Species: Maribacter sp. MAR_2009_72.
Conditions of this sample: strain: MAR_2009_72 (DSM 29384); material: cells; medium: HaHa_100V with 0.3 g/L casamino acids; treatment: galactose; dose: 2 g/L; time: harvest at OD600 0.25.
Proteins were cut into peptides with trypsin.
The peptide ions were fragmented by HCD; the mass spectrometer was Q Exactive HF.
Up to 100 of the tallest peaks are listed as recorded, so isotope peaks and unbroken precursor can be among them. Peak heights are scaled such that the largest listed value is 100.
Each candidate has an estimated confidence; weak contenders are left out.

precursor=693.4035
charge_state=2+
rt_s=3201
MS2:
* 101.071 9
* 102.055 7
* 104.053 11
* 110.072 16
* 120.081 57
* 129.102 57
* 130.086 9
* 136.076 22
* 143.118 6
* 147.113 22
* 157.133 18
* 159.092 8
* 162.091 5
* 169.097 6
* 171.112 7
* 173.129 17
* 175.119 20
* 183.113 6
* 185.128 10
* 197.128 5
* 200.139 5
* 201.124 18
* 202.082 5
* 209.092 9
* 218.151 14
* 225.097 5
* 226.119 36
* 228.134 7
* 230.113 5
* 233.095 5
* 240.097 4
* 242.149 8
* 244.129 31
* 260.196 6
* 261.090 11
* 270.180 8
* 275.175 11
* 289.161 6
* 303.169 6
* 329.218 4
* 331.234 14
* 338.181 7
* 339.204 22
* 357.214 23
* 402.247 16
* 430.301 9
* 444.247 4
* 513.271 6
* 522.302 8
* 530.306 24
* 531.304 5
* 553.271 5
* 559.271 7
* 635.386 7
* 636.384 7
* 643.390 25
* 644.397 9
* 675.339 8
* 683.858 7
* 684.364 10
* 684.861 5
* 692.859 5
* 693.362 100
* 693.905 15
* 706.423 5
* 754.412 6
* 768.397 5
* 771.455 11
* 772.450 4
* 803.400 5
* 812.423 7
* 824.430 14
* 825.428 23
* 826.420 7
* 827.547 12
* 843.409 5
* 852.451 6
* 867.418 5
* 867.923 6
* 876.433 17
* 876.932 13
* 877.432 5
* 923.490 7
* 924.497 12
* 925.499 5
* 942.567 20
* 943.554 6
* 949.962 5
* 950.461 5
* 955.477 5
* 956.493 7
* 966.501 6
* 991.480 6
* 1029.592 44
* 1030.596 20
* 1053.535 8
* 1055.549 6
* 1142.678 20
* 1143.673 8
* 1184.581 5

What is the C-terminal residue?
Lysine (K).

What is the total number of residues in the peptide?
13 amino acid residues.

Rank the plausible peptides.
- DKLSN(deam)GLNIVLAK | very strong, 99%

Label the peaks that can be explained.
y1-H2O (129.102); y10 (1029.592); b2-H2O (226.119); b2 (244.129); b3 (357.214); b3-H2O (339.204); y1 (147.113); y9 (942.567); y11 (1142.678); y10 M+1 (1030.596); y2-NH3 (201.124); y3 (331.234); y2 (218.151); y1-NH3 (130.086); y4 (430.301); y11 M+1 (1143.673); b9 (956.493); b5 (559.271); y2-H2O (200.139); b8 (843.409); y6(2+) (329.218); b4 (444.247)

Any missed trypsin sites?
Count: 1. Location: after K2.